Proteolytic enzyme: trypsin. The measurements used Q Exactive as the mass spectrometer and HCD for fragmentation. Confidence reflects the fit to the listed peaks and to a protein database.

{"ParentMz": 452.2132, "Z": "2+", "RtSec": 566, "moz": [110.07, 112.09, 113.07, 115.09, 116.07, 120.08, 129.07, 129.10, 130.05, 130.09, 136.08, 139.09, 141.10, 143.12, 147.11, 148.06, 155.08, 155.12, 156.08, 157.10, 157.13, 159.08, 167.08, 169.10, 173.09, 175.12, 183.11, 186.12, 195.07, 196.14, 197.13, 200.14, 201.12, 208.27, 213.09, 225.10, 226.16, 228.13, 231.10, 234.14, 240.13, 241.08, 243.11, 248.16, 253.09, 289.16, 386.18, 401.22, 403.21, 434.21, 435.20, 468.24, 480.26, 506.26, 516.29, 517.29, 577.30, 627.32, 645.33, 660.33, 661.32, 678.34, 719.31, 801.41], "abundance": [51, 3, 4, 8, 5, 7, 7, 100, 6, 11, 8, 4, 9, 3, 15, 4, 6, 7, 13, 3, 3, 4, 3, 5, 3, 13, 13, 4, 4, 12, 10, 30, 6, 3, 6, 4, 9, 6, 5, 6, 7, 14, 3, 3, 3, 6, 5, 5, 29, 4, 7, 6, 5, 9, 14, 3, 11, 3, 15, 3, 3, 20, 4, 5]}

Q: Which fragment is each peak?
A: {"Imm-R-NH3": 112.09, "y1": 175.12, "a2": 231.10, "b2-H2O": 241.08, "y2": 289.16, "y3-NH3": 386.18, "y3": 403.21, "y4": 516.29, "y5-H2O": 627.32, "y5": 645.33}

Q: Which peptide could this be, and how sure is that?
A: EEEINNR - 0.99

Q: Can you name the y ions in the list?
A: y1, y2, y3, y4 and y5.

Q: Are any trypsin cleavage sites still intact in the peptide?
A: No.

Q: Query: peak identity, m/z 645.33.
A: m/z 645.33 is identified as y5, representing the last 5 residues (EINNR), charge 1+.